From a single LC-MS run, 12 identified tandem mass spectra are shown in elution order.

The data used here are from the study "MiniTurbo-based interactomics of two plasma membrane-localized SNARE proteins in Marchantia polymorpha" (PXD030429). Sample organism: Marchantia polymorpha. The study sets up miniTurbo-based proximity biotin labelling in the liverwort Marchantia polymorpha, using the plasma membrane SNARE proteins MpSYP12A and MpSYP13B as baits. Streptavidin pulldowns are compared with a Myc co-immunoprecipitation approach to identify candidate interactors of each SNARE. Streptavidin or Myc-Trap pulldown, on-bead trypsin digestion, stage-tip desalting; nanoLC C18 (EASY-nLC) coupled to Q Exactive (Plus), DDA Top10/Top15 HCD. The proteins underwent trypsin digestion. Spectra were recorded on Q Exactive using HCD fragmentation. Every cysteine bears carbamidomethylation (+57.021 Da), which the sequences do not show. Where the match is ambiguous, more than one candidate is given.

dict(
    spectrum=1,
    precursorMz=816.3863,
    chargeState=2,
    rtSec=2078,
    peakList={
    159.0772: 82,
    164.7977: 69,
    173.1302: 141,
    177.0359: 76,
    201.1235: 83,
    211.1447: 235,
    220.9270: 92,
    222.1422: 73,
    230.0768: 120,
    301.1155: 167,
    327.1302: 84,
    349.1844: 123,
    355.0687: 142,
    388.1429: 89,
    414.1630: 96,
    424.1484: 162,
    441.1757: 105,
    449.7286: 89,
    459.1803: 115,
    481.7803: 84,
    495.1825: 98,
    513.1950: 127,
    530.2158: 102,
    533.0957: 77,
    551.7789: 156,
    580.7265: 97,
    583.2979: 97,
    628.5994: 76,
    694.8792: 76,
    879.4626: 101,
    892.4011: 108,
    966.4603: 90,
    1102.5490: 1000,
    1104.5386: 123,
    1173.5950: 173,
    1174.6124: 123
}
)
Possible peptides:
1. SANDAAPLESNGGVSSR | 90%
Error: +2.1 ppm; Observed mass: 1630.758 Da
Peak annotations:
m/z 159.08: b2
m/z 211.14: int(PL)
m/z 230.08: int(ND)
m/z 301.12: int(AND)
m/z 349.18: y3
m/z 388.14: b4
m/z 441.18: b5-H2O
m/z 459.18: b5
m/z 513.20: b6-NH3
m/z 530.22: b6
m/z 551.78: y11^2
m/z 892.40: y9
m/z 1102.55: y11
m/z 1173.60: y12

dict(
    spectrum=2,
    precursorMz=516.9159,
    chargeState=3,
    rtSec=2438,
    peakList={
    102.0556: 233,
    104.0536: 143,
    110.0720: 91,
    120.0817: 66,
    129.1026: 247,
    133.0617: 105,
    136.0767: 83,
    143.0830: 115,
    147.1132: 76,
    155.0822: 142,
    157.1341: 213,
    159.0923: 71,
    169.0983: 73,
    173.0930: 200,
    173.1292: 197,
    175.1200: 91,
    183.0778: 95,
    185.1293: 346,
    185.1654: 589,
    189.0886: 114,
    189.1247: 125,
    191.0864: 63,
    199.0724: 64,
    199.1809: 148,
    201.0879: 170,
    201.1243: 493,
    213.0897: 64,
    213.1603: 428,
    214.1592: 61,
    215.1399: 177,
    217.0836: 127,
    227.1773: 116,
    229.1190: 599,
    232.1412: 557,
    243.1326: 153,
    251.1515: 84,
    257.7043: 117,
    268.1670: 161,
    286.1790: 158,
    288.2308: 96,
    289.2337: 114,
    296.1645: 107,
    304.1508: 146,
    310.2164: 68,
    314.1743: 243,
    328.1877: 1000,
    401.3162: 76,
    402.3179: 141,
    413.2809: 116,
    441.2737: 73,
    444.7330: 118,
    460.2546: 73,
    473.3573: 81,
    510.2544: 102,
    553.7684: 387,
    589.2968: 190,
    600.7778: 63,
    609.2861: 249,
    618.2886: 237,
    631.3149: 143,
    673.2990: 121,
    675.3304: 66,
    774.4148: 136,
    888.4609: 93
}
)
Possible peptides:
1. EAIESMNGKELDGR | 99%
Error: +0.6 ppm; Observed mass: 1547.726 Da
Peak annotations:
m/z 102.06: a1
m/z 104.05: Imm-M
m/z 173.09: a2
m/z 175.12: y1
m/z 183.08: b2-H2O
m/z 201.09: b2
m/z 232.14: y2
m/z 286.18: a3
m/z 296.16: b3-H2O
m/z 314.17: b3
m/z 444.73: y8^2
m/z 460.25: y4
m/z 510.25: y9^2
m/z 553.77: y10^2
m/z 589.30: y5
m/z 609.29: y11-H2O^2
m/z 618.29: y11^2
m/z 774.41: y7
m/z 888.46: y8

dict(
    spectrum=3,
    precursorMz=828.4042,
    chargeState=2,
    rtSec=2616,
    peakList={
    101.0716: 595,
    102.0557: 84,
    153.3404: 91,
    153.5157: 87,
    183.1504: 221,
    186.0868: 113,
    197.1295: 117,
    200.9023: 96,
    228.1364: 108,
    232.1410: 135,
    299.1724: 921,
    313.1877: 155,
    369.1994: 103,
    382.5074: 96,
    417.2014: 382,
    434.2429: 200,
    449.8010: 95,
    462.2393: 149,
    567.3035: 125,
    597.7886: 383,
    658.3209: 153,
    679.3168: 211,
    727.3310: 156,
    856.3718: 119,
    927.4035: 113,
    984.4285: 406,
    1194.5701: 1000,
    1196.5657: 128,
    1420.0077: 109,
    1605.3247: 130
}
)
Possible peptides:
1. IGQYPIGAECPTHGR | 99%
Error: +3.2 ppm; Observed mass: 1654.794 Da
Peak annotations:
m/z 101.07: Imm-Q
m/z 102.06: Imm-E
m/z 186.09: int(GQ)
m/z 232.14: y2
m/z 299.17: b3
m/z 369.20: y3
m/z 434.24: a4
m/z 462.24: b4
m/z 567.30: y5
m/z 597.79: y11^2
m/z 679.32: y12^2
m/z 727.33: y6
m/z 856.37: y7
m/z 927.40: y8
m/z 984.43: y9
m/z 1194.57: y11

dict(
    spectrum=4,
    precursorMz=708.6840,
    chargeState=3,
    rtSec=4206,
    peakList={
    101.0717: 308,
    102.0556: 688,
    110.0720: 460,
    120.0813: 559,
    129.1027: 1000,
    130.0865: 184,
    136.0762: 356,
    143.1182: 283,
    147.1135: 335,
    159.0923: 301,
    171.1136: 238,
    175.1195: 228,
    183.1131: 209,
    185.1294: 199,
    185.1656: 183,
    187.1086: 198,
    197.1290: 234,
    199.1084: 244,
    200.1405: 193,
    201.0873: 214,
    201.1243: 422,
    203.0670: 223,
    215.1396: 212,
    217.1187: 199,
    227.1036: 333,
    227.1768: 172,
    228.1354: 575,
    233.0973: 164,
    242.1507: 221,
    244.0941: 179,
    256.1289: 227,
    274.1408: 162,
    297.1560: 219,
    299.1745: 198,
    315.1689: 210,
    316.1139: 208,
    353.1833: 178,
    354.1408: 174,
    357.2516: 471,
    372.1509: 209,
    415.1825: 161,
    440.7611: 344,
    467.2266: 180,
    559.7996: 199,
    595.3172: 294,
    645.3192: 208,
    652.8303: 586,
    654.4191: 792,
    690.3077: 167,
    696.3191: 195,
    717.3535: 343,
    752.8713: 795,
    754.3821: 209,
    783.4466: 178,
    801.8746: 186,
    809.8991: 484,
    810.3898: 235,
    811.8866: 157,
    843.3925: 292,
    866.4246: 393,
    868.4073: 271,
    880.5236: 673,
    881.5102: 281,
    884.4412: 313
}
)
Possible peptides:
1. ENQIEVEASDEPEPVTPLK | 90%
Error: +1.5 ppm; Observed mass: 2123.030 Da
Peak annotations:
m/z 101.07: Imm-Q
m/z 102.06: a1
m/z 129.10: y1-H2O
m/z 130.09: y1-NH3
m/z 147.11: y1
m/z 244.09: b2
m/z 354.14: b3-H2O
m/z 357.25: y3
m/z 372.15: b3
m/z 440.76: y8^2
m/z 467.23: b4-H2O
m/z 654.42: y6
m/z 696.32: b6-NH3
m/z 811.89: y15-NH3^2
m/z 880.52: y8

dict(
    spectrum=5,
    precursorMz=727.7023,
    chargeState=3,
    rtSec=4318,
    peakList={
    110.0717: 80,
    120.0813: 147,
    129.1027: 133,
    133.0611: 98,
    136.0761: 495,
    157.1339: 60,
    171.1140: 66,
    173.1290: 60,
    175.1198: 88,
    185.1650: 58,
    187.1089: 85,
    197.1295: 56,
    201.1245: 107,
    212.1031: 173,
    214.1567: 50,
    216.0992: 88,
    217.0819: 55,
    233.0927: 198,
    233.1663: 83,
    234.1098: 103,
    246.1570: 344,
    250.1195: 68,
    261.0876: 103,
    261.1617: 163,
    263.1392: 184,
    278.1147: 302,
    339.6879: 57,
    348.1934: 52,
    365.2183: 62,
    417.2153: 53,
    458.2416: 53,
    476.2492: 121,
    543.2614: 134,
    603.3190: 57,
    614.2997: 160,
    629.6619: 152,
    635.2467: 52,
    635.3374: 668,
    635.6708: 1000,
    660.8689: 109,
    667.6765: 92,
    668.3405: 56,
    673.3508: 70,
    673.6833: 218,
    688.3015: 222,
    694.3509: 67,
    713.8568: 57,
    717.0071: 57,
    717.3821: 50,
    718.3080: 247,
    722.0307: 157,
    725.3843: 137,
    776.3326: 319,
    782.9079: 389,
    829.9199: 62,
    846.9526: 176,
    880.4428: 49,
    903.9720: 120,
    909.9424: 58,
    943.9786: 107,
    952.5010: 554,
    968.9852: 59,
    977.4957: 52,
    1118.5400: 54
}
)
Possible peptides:
1. YNPNKDELTIVSERFEAR | 99%
Error: -0.5 ppm; Observed mass: 2180.085 Da
Peak annotations:
m/z 120.08: Imm-F
m/z 136.08: Imm-Y
m/z 175.12: y1
m/z 187.11: int(VS)
m/z 212.10: int(NP)
m/z 217.08: int(SE)
m/z 246.16: y2
m/z 250.12: a2
m/z 261.09: b2-NH3
m/z 278.11: b2
m/z 339.69: y5^2
m/z 635.34: y16^3
m/z 635.67: y16^3 13C
m/z 660.87: y11^2
m/z 673.35: y17^3
m/z 722.03: precursor-NH3^3
m/z 725.38: y12^2
m/z 782.91: y13^2
m/z 846.95: y14^2
m/z 952.50: y16^2

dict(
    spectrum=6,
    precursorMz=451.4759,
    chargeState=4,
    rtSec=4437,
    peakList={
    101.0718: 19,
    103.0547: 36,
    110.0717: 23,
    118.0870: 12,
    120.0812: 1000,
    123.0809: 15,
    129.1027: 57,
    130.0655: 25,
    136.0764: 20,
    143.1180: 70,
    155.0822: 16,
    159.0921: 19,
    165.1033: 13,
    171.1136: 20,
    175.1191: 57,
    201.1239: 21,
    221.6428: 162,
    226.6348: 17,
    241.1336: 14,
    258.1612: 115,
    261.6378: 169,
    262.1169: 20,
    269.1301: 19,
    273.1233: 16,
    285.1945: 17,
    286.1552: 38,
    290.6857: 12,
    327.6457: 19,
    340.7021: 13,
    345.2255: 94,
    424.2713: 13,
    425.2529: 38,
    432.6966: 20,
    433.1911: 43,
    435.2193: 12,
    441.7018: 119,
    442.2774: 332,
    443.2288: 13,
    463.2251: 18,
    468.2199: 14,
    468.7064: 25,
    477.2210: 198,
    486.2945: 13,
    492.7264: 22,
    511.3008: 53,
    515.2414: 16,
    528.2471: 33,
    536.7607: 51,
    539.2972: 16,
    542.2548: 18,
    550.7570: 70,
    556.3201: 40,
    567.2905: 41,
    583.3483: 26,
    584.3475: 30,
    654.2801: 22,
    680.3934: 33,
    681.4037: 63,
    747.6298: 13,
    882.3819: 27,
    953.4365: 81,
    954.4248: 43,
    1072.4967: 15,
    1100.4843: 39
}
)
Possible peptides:
1. KGSEHDLDAFFNPGLR | 99%
Error: -0.1 ppm; Observed mass: 1801.874 Da
Peak annotations:
m/z 110.07: Imm-H
m/z 120.08: Imm-F
m/z 143.12: int(GL-CO)
m/z 155.08: int(PG)
m/z 171.11: int(GL)
m/z 175.12: y1
m/z 221.64: y4^2
m/z 262.12: int(FN)
m/z 327.65: b6^2
m/z 345.23: y3
m/z 425.25: y4-NH3
m/z 432.70: b8-H2O^2
m/z 433.19: b8-NH3^2
m/z 441.70: b8^2
m/z 442.28: y4
m/z 468.22: b9-H2O^2
m/z 468.71: b9-NH3^2
m/z 477.22: b9^2
m/z 539.30: y5-NH3
m/z 550.76: b10^2
m/z 556.32: y5
m/z 654.28: b6
m/z 953.44: b9

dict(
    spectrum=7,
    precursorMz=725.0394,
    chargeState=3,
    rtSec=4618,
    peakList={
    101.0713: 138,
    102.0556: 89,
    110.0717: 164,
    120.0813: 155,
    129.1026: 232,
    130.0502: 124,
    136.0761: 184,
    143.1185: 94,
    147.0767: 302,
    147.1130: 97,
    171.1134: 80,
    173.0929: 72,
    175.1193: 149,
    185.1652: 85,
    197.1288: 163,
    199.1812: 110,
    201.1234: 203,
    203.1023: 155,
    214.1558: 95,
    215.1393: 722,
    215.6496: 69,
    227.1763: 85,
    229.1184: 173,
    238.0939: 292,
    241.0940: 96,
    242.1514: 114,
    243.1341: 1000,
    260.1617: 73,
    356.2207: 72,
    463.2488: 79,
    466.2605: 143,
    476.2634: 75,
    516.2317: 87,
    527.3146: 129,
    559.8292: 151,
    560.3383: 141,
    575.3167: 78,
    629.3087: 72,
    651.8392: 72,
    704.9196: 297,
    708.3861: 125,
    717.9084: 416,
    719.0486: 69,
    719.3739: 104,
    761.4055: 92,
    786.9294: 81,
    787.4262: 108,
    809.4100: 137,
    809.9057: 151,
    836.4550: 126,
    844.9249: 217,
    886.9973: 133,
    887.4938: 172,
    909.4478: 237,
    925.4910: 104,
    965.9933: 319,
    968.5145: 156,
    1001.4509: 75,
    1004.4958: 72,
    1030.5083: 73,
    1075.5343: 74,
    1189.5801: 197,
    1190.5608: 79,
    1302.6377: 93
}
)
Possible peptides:
1. IEIEASDILNANSEEELRK | 99%
Error: +2.5 ppm; Observed mass: 2172.096 Da
Peak annotations:
m/z 102.06: Imm-E
m/z 129.10: y1-H2O
m/z 147.11: y1
m/z 215.14: a2
m/z 243.13: b2
m/z 356.22: b3
m/z 651.84: y11^2
m/z 708.39: y12^2
m/z 719.37: precursor-NH3^3
m/z 809.41: y14^2
m/z 809.91: y14^2 13C
m/z 844.92: y15^2
m/z 909.45: y16^2
m/z 965.99: y17^2
m/z 1004.50: y8
m/z 1030.51: y18^2
m/z 1075.53: y9
m/z 1189.58: y10

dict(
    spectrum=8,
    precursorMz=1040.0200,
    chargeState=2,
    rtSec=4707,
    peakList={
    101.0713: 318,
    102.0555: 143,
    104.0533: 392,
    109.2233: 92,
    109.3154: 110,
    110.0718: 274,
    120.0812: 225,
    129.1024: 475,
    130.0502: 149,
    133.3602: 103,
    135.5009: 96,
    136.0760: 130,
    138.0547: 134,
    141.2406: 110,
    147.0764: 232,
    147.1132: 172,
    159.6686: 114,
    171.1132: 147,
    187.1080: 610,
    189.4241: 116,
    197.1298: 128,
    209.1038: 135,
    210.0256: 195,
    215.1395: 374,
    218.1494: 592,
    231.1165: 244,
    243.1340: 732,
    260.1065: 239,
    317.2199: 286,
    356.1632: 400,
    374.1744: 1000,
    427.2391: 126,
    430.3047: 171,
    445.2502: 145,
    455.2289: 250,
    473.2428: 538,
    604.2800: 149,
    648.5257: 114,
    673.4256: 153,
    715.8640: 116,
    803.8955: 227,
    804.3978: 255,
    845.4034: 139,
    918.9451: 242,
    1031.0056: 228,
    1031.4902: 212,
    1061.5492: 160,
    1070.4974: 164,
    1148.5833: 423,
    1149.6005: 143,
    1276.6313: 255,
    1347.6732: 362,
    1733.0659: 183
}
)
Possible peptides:
1. EIMVMQAQSCDLKDLVAK | 99%
Error: +2.1 ppm; Observed mass: 2078.025 Da
Peak annotations:
m/z 101.07: Imm-Q
m/z 102.06: a1
m/z 104.05: Imm-M
m/z 129.10: y1-H2O
m/z 147.11: y1
m/z 171.11: int(VA)
m/z 215.14: a2
m/z 218.15: y2
m/z 231.12: int(MV)
m/z 243.13: b2
m/z 260.11: int(MQ)
m/z 317.22: y3
m/z 356.16: b3-H2O
m/z 374.17: b3
m/z 430.30: y4
m/z 445.25: a4
m/z 455.23: b4-H2O
m/z 473.24: b4
m/z 604.28: b5
m/z 673.43: y6
m/z 803.90: y14^2
m/z 804.40: y14^2 13C
m/z 918.95: y16^2
m/z 1031.01: precursor-H2O^2
m/z 1031.49: precursor-NH3^2
m/z 1061.55: y9
m/z 1148.58: y10
m/z 1276.63: y11
m/z 1347.67: y12

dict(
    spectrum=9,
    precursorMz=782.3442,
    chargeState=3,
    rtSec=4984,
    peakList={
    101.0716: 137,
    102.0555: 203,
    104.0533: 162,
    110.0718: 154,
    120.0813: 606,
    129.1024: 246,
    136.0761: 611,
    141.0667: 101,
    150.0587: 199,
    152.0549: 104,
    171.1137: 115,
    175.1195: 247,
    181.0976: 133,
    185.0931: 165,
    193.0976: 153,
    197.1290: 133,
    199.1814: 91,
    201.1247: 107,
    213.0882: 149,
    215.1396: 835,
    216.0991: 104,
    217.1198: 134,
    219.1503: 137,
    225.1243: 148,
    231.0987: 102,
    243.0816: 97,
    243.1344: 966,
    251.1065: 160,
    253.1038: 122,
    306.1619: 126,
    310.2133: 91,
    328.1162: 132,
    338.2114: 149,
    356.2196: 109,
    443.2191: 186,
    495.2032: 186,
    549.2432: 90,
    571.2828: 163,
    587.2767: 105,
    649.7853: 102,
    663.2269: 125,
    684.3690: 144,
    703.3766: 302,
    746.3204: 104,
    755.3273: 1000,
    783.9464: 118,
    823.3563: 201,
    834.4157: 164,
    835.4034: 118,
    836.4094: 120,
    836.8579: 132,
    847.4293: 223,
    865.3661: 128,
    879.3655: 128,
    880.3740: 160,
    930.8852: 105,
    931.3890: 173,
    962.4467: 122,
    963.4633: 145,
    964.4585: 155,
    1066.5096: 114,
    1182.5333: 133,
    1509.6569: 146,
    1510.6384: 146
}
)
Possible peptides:
1. ELIEMGYPDDGYDYLQHMR | 99%
Error: -1.4 ppm; Observed mass: 2344.011 Da
Peak annotations:
m/z 101.07: Imm-Q
m/z 102.06: a1
m/z 104.05: Imm-M
m/z 110.07: Imm-H
m/z 136.08: Imm-Y
m/z 175.12: y1
m/z 185.09: int(PD-CO)
m/z 213.09: int(PD)
m/z 215.14: a2
m/z 225.12: b2-H2O
m/z 243.13: b2
m/z 306.16: y2
m/z 328.12: int(PDD)
m/z 338.21: b3-H2O
m/z 356.22: b3
m/z 443.22: y3
m/z 571.28: y4
m/z 663.23: int(PDDGYD)
m/z 684.37: y5
m/z 746.32: y12-H2O^2
m/z 755.33: y12^2
m/z 836.86: y13^2
m/z 847.43: y6
m/z 865.37: y14^2
m/z 930.89: y15^2
m/z 931.39: y15^2 13C
m/z 962.45: y7
m/z 1182.53: y9
m/z 1509.66: y12

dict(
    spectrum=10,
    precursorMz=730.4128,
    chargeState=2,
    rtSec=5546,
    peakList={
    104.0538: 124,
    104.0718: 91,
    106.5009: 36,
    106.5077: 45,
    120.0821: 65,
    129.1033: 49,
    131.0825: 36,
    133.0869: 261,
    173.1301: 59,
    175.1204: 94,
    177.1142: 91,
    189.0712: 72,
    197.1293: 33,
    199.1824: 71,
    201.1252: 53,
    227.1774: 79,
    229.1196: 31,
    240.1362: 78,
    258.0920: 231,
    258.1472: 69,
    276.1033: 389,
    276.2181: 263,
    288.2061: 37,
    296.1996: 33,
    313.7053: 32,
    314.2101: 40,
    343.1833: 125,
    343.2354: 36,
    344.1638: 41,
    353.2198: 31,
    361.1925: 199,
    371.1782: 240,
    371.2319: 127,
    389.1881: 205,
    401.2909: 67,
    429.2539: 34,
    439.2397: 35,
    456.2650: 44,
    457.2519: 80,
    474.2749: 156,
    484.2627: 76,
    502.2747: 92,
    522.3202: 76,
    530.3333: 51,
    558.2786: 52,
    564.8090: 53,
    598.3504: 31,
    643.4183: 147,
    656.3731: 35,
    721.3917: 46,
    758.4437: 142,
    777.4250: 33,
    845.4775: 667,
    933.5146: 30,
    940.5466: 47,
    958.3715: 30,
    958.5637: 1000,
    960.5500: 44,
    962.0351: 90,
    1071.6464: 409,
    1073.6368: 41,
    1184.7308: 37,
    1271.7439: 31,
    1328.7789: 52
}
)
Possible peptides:
1. MGSLILSDIEILR | 99%
Error: -0.4 ppm; Observed mass: 1458.811 Da
Peak annotations:
m/z 104.05: Imm-M
m/z 173.13: int(SL-CO)
m/z 175.12: y1
m/z 189.07: b2
m/z 199.18: int(LI-CO)
m/z 201.13: int(SL)
m/z 227.18: int(LI)
m/z 229.12: int(DI)
m/z 240.14: int(GSL-H2O)
m/z 258.09: b3-H2O
m/z 258.15: int(GSL)
m/z 276.10: b3
m/z 288.21: y2
m/z 296.20: int(SLI-H2O)
m/z 314.21: int(SLI)
m/z 361.19: a4
m/z 371.18: b4-H2O
m/z 371.23: int(GSLI)
m/z 389.19: b4
m/z 401.29: y3
m/z 474.27: a5
m/z 484.26: b5-H2O
m/z 502.27: b5
m/z 530.33: y4
m/z 643.42: y5
m/z 758.44: y6
m/z 845.48: y7
m/z 940.55: y8-H2O
m/z 958.56: y8
m/z 1071.65: y9
m/z 1184.73: y10
m/z 1328.78: y12

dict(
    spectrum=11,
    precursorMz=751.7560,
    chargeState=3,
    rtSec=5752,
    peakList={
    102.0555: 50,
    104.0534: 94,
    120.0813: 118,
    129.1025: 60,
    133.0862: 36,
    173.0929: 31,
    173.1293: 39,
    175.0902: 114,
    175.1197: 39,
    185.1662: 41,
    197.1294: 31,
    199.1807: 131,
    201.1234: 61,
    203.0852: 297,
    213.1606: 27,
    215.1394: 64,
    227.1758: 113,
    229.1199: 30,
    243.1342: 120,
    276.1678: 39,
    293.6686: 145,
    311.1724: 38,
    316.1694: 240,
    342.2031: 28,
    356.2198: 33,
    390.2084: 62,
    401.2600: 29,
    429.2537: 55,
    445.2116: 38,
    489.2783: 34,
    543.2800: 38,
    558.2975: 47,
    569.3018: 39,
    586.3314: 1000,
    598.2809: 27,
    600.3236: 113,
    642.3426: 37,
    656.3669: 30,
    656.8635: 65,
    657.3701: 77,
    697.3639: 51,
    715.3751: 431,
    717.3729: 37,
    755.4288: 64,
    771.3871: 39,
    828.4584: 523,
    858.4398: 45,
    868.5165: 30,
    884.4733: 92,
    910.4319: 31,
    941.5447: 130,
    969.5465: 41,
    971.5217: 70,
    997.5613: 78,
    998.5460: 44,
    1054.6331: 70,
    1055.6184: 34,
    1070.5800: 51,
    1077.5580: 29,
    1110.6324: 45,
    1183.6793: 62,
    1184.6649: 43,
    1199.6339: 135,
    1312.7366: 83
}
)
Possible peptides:
1. MAILEDGKLVELLLEPVNTR | 99%
Error: +0.5 ppm; Observed mass: 2252.246 Da
Peak annotations:
m/z 102.06: Imm-E
m/z 104.05: Imm-M
m/z 175.09: a2
m/z 175.12: y1
m/z 185.17: int(LV-CO)
m/z 197.13: int(PV)
m/z 199.18: int(IL-CO)
m/z 201.12: int(VE-CO)
m/z 203.09: b2
m/z 213.16: int(LV)
m/z 215.14: int(LE-CO)
m/z 227.18: int(IL)
m/z 229.12: int(VE)
m/z 243.13: int(LE)
m/z 276.17: y2
m/z 293.67: y5^2
m/z 311.17: int(PVN)
m/z 316.17: b3
m/z 342.20: int(LVE)
m/z 356.22: int(ILE)
m/z 390.21: y3
m/z 401.26: a4
m/z 429.25: b4
m/z 489.28: y4
m/z 558.30: b5
m/z 569.30: y5-NH3
m/z 586.33: y5
m/z 600.32: b11^2
m/z 656.86: b12^2
m/z 657.37: b12^2 13C
m/z 697.36: y6-H2O
m/z 715.38: y6
m/z 828.46: y7
m/z 858.44: b8
m/z 941.54: y8
m/z 969.55: y17^2
m/z 971.52: b9
m/z 1054.63: y9
m/z 1070.58: b10
m/z 1183.68: y10
m/z 1199.63: b11
m/z 1312.74: b12

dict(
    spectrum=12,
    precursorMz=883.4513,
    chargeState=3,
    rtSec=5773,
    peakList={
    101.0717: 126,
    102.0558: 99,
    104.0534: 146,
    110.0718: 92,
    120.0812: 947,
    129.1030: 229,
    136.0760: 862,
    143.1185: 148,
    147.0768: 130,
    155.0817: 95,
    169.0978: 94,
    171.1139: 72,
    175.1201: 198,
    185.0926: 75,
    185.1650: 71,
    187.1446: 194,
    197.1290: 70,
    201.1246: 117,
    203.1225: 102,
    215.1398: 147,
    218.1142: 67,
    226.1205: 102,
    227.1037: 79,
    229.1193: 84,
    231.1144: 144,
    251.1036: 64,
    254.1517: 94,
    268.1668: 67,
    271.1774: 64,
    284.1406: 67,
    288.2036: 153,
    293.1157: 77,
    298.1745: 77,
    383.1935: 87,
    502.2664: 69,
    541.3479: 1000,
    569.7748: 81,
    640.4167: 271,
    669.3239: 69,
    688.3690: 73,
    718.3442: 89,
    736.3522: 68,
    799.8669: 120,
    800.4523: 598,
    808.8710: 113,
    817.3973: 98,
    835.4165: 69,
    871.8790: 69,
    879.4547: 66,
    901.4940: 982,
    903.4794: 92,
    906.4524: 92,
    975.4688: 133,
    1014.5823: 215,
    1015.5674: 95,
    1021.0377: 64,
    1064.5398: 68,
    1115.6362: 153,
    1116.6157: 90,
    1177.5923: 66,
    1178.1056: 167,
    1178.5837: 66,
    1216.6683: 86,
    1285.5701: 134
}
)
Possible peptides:
1. LTGTFSEVASYEFTTLTCVPGVIR | 99%
Error: +4.4 ppm; Observed mass: 2647.332 Da
Peak annotations:
m/z 102.06: Imm-E
m/z 120.08: Imm-F
m/z 136.08: Imm-Y
m/z 143.12: int(VA-CO)
m/z 155.08: int(PG)
m/z 171.11: int(VA)
m/z 175.12: y1
m/z 187.14: a2
m/z 197.13: b2-H2O
m/z 201.12: int(EV-CO)
m/z 215.14: b2
m/z 229.12: int(EV)
m/z 251.10: int(SY)
m/z 254.15: b3-H2O
m/z 271.18: y5^2
m/z 288.20: y2
m/z 293.12: int(YE)
m/z 502.27: b5-H2O
m/z 541.35: y5
m/z 640.42: y6
m/z 718.34: b7-H2O
m/z 736.35: b7
m/z 800.45: y7
m/z 835.42: b8
m/z 901.49: y8
m/z 906.45: b9
m/z 975.47: b10-H2O
m/z 1014.58: y9
m/z 1115.64: y10
m/z 1216.67: y11